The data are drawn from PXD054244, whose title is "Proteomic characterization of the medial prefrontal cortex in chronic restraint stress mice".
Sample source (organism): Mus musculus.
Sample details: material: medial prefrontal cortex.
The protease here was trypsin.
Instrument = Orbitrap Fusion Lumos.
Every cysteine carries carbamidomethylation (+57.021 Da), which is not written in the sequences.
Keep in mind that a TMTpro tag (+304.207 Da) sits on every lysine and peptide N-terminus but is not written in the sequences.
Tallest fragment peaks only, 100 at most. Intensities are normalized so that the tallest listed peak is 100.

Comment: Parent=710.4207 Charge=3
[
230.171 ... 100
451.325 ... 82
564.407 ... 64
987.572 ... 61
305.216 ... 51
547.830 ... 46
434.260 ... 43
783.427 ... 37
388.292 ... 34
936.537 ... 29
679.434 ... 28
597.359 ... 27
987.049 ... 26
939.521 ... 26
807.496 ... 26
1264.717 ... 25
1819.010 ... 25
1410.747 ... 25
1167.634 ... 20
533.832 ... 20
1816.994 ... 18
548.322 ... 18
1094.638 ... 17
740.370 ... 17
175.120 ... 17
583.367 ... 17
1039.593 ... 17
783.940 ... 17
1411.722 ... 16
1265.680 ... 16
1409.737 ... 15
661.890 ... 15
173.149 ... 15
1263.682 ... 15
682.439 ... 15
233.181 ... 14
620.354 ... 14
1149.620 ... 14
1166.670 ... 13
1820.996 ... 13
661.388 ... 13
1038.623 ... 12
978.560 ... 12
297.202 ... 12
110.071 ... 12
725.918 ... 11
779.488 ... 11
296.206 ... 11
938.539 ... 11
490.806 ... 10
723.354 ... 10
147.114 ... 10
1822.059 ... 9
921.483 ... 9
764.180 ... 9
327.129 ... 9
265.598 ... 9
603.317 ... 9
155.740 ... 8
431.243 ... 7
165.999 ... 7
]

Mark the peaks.
451.33 y(1) +K; 564.41 y(2) +L; 679.43 y(3) +D; 807.50 y(4) +Q; 936.54 y(5) +E; 1263.68 y(8) +NNV; 434.26 b(1) +E; 490.81 b(3)(2+) +KN; 1094.64 b(4) +N; 547.83 b(4)(2+); 597.36 b(5)(2+) +V; 661.89 b(6)(2+) +E; 725.92 b(7)(2+) +Q; 783.43 b(8)(2+) +D; 305.22 whole tag

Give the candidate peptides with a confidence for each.
EKNNVEQDLK (very strong)